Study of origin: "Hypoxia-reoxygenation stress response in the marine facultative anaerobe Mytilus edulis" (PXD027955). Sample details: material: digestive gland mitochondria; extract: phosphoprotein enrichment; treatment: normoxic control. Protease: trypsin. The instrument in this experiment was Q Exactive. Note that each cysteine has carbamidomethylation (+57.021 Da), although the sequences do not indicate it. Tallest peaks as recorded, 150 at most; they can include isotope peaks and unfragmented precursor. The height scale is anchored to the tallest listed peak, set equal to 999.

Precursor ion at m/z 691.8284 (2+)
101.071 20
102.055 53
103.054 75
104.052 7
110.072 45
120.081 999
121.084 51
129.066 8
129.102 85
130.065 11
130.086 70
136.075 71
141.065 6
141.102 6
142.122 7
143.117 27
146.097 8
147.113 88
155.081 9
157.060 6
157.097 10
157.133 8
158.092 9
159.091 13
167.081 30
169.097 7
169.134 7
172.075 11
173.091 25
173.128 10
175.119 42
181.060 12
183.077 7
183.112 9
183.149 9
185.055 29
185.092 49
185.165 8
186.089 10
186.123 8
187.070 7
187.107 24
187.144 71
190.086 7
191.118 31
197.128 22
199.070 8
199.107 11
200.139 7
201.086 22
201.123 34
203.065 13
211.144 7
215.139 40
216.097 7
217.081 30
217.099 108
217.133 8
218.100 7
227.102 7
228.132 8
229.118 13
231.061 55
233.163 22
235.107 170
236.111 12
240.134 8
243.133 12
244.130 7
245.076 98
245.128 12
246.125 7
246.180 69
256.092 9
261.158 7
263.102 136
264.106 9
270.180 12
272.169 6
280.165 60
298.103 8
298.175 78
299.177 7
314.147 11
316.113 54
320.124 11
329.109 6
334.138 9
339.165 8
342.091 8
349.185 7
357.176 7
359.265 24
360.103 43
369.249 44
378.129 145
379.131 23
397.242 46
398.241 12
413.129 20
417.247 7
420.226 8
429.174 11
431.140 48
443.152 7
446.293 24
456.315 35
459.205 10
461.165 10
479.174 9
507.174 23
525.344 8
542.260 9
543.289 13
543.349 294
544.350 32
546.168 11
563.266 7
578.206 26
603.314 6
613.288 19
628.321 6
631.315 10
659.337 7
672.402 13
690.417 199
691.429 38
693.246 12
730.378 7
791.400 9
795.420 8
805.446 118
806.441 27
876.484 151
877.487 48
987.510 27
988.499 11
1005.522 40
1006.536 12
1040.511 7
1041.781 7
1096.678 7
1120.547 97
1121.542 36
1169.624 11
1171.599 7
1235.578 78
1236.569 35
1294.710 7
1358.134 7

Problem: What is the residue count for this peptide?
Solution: 12 amino acid residues.

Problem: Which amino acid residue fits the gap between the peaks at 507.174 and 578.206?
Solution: Observed 71.032, residue mass 71.037, matched to alanine (A).

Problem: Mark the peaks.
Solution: 102.055 is immonium E, 120.081 is immonium F, 121.084 is immonium F isotope, 129.102 is y1-H2O, 130.086 is y1-NH3, 147.113 is y1, 157.097 is PS-CO internal, 167.081 is PS-H2O internal, 173.091 is EA-CO internal, 173.128 is SL-CO internal, 183.077 is EA-H2O internal, 183.112 is SL-H2O internal, 185.092 is PS internal, 187.070 is AD internal, 201.086 is EA internal, 201.123 is SL internal, 203.065 is DD-CO internal, 217.081 is DE-CO internal, 217.133 is FP-CO internal, 231.061 is DD internal, 235.107 is a2, 236.111 is a2 isotope, 245.076 is DE internal, 245.128 is FP internal, 246.180 is y2, 263.102 is b2, 264.106 is b2 isotope, 280.165 is PSL-H2O internal, 298.103 is DEA-H2O internal, 298.175 is PSL internal, 299.177 is PSL internal isotope, 316.113 is DEA internal, 334.138 is ADF internal, 342.091 is DDE-H2O internal, 359.265 is y3, 360.103 is DDE internal, 378.129 is b3, 379.131 is b3 isotope, 397.242 is PSLV internal, 398.241 is PSLV internal isotope, 431.140 is DDEA internal, 446.293 is y4, 479.174 is a4, 507.174 is b4, 525.344 is y5-H2O, 543.349 is y5, 544.350 is y5 isotope, 578.206 is b5, 672.402 is y6-H2O, 805.446 is y7, 876.484 is y8, 877.487 is y8 isotope, 987.510 is y9-H2O, 988.499 is y9-NH3, 1005.522 is y9, 1120.547 is y10, 1121.542 is y10 isotope, 1235.578 is y11

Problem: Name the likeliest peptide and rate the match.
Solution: FDDEADFPSLVK [confident]

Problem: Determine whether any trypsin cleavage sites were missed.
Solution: No missed sites.